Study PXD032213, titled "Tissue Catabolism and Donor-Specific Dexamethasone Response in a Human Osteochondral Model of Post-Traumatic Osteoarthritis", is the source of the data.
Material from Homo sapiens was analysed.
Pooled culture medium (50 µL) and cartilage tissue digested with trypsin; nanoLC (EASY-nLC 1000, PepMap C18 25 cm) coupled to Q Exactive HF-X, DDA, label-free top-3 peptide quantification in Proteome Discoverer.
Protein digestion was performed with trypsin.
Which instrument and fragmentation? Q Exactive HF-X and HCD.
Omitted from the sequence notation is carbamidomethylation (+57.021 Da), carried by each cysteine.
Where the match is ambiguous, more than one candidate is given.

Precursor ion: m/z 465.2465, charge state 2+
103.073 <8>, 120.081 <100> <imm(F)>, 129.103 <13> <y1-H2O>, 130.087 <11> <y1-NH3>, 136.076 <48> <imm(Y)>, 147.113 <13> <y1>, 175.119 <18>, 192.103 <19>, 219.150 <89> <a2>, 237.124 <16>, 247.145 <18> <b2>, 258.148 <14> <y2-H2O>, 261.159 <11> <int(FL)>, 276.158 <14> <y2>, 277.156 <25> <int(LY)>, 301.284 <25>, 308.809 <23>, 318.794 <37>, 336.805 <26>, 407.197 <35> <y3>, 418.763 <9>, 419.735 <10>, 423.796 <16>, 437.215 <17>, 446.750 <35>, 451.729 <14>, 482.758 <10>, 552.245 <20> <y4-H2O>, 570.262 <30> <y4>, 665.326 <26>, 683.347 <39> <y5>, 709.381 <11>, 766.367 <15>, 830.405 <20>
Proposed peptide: VFLYMEK 99%
Modifications: none | Molecular formula: C45H68N8O11S | Calculated monoisotopic mass: 928.4728 Da | Error: +6.0 ppm | Explained intensity: 58% | Bond coverage: 5 of 6 | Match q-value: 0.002 | Protein: Prolargin (PRELP, P51888) | Taxon: Homo sapiens | Neutral mass: 928.478 Da | Specificity: one end was not made by the enzyme | Order not shown by the fragments: V1-F2